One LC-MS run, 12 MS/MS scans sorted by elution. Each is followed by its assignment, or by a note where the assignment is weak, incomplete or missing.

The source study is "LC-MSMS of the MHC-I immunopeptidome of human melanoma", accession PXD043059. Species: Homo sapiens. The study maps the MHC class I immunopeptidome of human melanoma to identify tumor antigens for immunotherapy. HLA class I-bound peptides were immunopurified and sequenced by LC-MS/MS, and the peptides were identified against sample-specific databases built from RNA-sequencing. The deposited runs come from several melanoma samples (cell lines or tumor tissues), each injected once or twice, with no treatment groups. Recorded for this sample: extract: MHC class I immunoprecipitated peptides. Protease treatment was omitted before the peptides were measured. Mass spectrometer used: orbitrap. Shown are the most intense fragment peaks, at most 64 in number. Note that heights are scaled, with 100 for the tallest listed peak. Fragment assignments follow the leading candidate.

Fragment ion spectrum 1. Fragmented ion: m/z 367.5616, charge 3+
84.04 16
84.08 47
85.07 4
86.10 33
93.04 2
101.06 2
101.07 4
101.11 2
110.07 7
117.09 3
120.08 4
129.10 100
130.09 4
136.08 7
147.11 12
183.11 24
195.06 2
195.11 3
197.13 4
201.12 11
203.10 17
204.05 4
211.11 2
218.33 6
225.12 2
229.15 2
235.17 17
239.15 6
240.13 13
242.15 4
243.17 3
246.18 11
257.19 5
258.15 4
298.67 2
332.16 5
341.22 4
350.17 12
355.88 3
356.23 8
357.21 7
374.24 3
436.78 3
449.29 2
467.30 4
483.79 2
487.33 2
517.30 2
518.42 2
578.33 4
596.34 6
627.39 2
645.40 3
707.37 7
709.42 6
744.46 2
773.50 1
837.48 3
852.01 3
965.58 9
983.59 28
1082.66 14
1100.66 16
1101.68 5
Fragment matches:
m/z 246.18: y2 +KV
m/z 374.24: y3 +Q
m/z 487.33: y4 +L
m/z 744.46: y6 +KE
m/z 436.78: y7(2+) +K
m/z 357.21: b3 +EVK
m/z 983.59: b8
m/z 229.15: y2-NH3
m/z 356.23: y3-H2O
m/z 211.11: b2-H2O
m/z 467.30: b4-H2O
m/z 596.34: b5-H2O
m/z 298.67: b5-H2O(2+)
m/z 709.42: b6-H2O
m/z 837.48: b7-H2O
m/z 965.58: b8-H2O
m/z 483.79: b8-NH3(2+)
m/z 201.12: a2
m/z 84.08: imm K-NH3
m/z 86.10: imm L/I
m/z 101.07: imm Q
m/z 101.11: imm K
Call: EVKKELQKV, very high
Modifications: none; Formula: C49H89N13O15; Taxon: Homo sapiens; Measured neutral mass: 1099.663 Da

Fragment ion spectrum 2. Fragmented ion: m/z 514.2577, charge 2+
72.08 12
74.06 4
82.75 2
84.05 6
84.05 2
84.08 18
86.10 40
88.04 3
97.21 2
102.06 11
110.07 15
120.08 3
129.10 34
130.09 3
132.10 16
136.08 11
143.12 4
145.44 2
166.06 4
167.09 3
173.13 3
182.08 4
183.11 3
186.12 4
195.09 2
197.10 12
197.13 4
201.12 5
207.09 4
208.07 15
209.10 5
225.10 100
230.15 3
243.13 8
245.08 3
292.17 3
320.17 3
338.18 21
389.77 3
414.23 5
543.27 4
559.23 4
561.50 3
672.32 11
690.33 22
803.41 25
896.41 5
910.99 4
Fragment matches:
m/z 132.10: y1 +I
m/z 690.33: y6
m/z 803.41: y7 +I
m/z 225.10: b2 +SH
m/z 338.18: b3 +I
m/z 896.41: b8
m/z 243.13: y2-H2O
m/z 672.32: y6-H2O
m/z 207.09: b2-H2O
m/z 320.17: b3-H2O
m/z 197.10: a2
m/z 186.12: internal GK
m/z 245.08: internal DE
m/z 414.23: internal IGKD
m/z 84.05: imm E-H2O
m/z 84.08: imm K-NH3
m/z 86.10: imm L/I
m/z 88.04: imm D
m/z 102.06: imm E
m/z 110.07: imm H
Call: SHIGKDEEI, moderate
Measured neutral mass: 1026.501 Da

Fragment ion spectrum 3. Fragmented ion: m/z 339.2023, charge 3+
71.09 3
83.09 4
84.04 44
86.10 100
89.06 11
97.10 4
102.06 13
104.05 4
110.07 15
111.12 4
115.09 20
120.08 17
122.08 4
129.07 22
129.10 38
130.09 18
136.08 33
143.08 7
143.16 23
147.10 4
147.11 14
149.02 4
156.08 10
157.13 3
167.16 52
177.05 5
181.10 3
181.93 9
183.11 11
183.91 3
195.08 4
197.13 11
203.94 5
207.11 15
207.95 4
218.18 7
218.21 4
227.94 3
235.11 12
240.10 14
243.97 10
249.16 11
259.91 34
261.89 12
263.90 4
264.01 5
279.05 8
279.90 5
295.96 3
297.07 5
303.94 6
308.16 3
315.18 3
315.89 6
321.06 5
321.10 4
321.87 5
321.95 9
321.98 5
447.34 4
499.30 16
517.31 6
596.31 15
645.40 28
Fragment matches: no ion series assigned
Call: unassigned
Measured neutral mass: 1014.585 Da

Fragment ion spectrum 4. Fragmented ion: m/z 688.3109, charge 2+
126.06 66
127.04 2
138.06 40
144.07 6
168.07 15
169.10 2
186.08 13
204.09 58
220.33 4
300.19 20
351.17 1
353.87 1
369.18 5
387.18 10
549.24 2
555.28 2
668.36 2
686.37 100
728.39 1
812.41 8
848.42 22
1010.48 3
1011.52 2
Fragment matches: no ion series assigned
Call: no peptide assigned
Measured neutral mass: 1374.607 Da

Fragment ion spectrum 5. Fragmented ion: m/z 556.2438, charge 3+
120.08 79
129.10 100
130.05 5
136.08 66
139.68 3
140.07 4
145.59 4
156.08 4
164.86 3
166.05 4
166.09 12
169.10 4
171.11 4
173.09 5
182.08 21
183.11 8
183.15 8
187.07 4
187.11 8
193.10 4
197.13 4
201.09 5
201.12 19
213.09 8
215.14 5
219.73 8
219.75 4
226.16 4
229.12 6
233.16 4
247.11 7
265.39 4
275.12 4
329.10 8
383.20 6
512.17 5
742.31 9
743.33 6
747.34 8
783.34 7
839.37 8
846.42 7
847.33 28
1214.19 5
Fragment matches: no ion series assigned
Call: unassigned
Measured neutral mass: 1665.710 Da

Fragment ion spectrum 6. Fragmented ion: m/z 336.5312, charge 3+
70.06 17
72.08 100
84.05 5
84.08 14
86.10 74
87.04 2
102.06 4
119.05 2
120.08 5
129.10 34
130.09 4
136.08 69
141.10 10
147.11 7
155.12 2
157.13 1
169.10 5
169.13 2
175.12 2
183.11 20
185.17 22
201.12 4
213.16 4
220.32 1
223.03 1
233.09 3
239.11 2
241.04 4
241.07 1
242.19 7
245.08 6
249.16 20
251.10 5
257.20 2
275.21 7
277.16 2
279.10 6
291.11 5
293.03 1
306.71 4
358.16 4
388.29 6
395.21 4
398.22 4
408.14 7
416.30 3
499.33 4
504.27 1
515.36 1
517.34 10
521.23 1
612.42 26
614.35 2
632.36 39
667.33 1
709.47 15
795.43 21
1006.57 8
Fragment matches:
m/z 147.11: y1 +K
m/z 275.21: y2 +K
m/z 388.29: y3 +I
m/z 517.34: y4 +E
m/z 632.36: y5 +D
m/z 795.43: y6 +Y
m/z 398.22: y6(2+)
m/z 213.16: b2 +VL
m/z 129.10: y1-H2O
m/z 130.09: y1-NH3
m/z 257.20: y2-H2O
m/z 499.33: y4-H2O
m/z 614.35: y5-H2O
m/z 185.17: a2
m/z 242.19: internal IK
m/z 245.08: internal DE
m/z 249.16: internal LY-CO
m/z 251.10: internal YD-CO
m/z 277.16: internal LY
m/z 279.10: internal YD
m/z 358.16: internal DEI
m/z 408.14: internal YDE
m/z 521.23: internal LYDE
m/z 72.08: imm V
m/z 84.05: imm E-H2O
m/z 84.08: imm K-NH3
m/z 86.10: imm L/I
m/z 102.06: imm E
m/z 136.08: imm Y
Call: VLYDEIKK, low / VLYDELKK, very low
Measured neutral mass: 1006.572 Da

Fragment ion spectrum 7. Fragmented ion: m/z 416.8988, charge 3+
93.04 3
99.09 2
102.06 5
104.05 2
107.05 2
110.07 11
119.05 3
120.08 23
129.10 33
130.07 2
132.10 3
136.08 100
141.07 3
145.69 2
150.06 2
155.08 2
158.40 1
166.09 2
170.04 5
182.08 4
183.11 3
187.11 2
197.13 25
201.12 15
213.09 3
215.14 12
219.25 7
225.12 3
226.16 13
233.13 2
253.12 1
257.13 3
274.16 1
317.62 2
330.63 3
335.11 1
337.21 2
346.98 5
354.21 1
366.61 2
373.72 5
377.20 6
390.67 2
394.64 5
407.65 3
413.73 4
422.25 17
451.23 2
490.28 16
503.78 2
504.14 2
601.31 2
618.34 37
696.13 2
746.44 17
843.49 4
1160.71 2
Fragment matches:
m/z 150.06: y1 +M
m/z 377.20: y3 +RA
m/z 490.28: y4 +I
m/z 618.34: y5 +Q
m/z 746.44: y6 +K
m/z 373.72: y6(2+)
m/z 843.49: y7 +P
m/z 422.25: y7(2+)
m/z 503.78: y8(2+) +Y
m/z 601.31: y5-NH3
m/z 413.73: y7-NH3(2+)
m/z 225.12: b2-H2O
m/z 102.06: a1
m/z 215.14: a2
m/z 226.16: internal PK
m/z 354.21: internal PKQ
m/z 104.05: imm M
m/z 136.08: imm Y
Call: ELYPKQIRAM, very high
Modifications: none; Formula: C56H93N15O15S; Measured neutral mass: 1247.675 Da

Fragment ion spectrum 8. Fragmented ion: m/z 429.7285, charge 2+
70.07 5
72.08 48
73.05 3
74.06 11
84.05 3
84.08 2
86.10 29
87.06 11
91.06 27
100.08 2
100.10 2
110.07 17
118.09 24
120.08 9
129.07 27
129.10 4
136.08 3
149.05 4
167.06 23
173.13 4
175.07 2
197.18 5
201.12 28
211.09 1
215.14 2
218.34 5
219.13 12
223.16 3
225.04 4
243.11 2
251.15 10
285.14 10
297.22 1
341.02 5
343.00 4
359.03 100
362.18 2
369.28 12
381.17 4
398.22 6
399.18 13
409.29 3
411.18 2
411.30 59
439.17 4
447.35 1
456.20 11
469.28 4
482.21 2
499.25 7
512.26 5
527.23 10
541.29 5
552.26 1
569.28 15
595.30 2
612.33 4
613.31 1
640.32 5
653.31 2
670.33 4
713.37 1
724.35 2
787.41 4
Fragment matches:
m/z 118.09: y1 +V
m/z 219.13: y2 +T
m/z 469.28: y4 +HI
m/z 787.41: y7 +GNF
m/z 129.07: b2 +AG
m/z 243.11: b3 +N
m/z 527.23: b5 +FH
m/z 640.32: b6 +I
m/z 100.08: y1-H2O
m/z 201.12: y2-H2O
m/z 713.37: y6-NH3
m/z 724.35: b7-NH3
m/z 362.18: b7-H2O(2+)
m/z 612.33: a6
m/z 398.22: internal FHI
m/z 399.18: internal NFH
m/z 456.20: internal GNFH
m/z 512.26: internal NFHI
m/z 72.08: imm V
m/z 74.06: imm T
m/z 86.10: imm L/I
m/z 87.06: imm N
m/z 110.07: imm H
m/z 120.08: imm F
Call: AGNFHITV, very high
Modifications: none; Formula: C39H59N11O11; Taxon: Homo sapiens; Measured neutral mass: 857.442 Da

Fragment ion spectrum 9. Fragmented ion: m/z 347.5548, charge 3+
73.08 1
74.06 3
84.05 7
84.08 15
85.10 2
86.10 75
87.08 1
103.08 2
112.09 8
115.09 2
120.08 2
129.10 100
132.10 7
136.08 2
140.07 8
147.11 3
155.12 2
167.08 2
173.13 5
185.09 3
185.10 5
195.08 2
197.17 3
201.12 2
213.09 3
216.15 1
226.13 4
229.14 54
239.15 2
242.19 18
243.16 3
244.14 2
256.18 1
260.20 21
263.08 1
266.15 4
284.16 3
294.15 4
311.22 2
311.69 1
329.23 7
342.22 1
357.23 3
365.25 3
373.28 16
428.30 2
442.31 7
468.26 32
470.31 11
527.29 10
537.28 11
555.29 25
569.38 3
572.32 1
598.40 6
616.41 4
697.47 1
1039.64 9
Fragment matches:
m/z 132.10: y1 +L
m/z 260.20: y2 +K
m/z 373.28: y3 +L
m/z 365.25: y6(2+) +RSL
m/z 468.26: b4
m/z 555.29: b5 +S
m/z 242.19: y2-H2O
m/z 294.15: b3-H2O
m/z 537.28: b5-H2O
m/z 284.16: a3
m/z 527.29: a5
m/z 357.23: internal RSL
m/z 470.31: internal RSLL
m/z 84.08: imm K-NH3
m/z 86.10: imm L/I
m/z 112.09: imm R-NH3
Call: PVDRSLLKL, very high
Modifications: none; Formula: C47H85N13O13; Taxon: Homo sapiens; Measured neutral mass: 1039.643 Da

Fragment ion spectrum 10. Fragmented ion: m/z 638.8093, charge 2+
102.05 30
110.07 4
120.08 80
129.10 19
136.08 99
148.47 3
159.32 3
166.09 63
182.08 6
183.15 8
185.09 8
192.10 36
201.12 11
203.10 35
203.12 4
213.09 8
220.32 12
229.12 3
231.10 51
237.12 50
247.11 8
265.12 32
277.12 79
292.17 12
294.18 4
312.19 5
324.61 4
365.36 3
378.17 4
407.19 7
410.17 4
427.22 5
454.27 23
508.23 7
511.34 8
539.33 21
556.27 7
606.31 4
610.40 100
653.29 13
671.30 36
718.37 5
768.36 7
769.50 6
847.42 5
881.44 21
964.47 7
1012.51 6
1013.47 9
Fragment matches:
m/z 166.09: y1 +F
m/z 606.31: y5
m/z 1012.51: y8 +YKD
m/z 265.12: b2 +YT
m/z 556.27: b4 +YK
m/z 671.30: b5 +D
m/z 768.36: b6 +P
m/z 881.44: b7 +I
m/z 277.12: y2-H2O
m/z 378.17: y3-H2O
m/z 247.11: b2-H2O
m/z 410.17: b3-H2O
m/z 653.29: b5-H2O
m/z 964.47: b8-H2O
m/z 237.12: a2
m/z 185.09: internal DP-CO
m/z 203.10: internal TE-CO
m/z 213.09: internal DP
m/z 231.10: internal TE
m/z 292.17: internal YK
m/z 294.18: internal PIT-H2O
m/z 312.19: internal PIT
m/z 407.19: internal YKD
m/z 427.22: internal DPIT
m/z 454.27: internal KDPI
m/z 102.05: imm E
m/z 120.08: imm F
m/z 136.08: imm Y
Call: YTYKDPITEF, high
Modifications: none; Formula: C61H85N11O19; Taxon: Homo sapiens; Measured neutral mass: 1275.604 Da

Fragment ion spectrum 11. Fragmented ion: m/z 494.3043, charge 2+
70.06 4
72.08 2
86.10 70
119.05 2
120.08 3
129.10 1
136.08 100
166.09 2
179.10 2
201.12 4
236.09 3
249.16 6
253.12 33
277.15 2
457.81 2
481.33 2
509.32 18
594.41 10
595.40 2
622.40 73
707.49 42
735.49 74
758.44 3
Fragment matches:
m/z 253.12: y2 +YA
m/z 509.32: b5
m/z 622.40: b6 +L
m/z 735.49: b7 +L
m/z 481.33: a5
m/z 594.41: a6
m/z 707.49: a7
m/z 249.16: internal LY-CO
m/z 277.15: internal LY
m/z 70.06: imm P
m/z 86.10: imm L/I
m/z 136.08: imm Y
Call: RAAPLLLYA, moderate
Measured neutral mass: 986.594 Da

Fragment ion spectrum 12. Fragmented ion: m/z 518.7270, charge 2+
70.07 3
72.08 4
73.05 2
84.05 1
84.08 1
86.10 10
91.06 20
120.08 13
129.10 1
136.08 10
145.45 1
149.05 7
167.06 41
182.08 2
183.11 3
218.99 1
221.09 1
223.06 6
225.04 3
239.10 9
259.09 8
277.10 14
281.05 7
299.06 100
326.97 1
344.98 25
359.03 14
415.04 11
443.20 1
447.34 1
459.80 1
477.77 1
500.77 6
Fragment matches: no ion series assigned
Call: none found
Measured neutral mass: 1035.439 Da